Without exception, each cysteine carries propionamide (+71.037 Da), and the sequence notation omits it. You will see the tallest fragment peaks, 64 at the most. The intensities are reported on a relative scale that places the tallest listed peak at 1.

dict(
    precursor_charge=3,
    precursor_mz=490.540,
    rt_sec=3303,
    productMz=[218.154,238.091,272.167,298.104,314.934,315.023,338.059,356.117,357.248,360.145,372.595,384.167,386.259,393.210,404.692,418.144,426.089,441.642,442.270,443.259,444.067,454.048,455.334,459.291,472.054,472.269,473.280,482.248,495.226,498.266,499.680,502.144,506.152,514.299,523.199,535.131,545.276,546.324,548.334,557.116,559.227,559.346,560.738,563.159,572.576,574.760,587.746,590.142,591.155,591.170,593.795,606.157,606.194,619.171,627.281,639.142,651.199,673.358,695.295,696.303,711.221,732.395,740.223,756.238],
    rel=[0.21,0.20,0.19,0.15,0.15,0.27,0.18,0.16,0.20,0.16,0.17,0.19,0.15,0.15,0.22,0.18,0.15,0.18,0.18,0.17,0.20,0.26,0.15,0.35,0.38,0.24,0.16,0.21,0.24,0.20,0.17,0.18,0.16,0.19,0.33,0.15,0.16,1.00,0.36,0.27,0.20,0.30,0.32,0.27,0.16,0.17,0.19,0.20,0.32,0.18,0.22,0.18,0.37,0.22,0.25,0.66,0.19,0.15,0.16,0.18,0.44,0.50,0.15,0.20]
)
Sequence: CNEPAVWSQLAK + an iron(III) ion in place of three protons (+52.911 Da) (site open) [uncertain, 40%]
Neutral mass: 1468.598 Da
Peak annotations:
y2: 218.154
y4-NH3: 442.270
y4: 459.291
y5: 546.324
b5: 639.142
y6: 732.395

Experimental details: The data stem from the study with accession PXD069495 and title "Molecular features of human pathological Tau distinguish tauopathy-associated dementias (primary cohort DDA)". The sample analysed here came from Homo sapiens. Sample details: material: cerebral cortex; clinical group: Alzheimer disease; extract: sarkosyl-insoluble fraction. Proteins were cut into peptides with trypsin. The mass spectrometer used for acquisition was timsTOF Pro.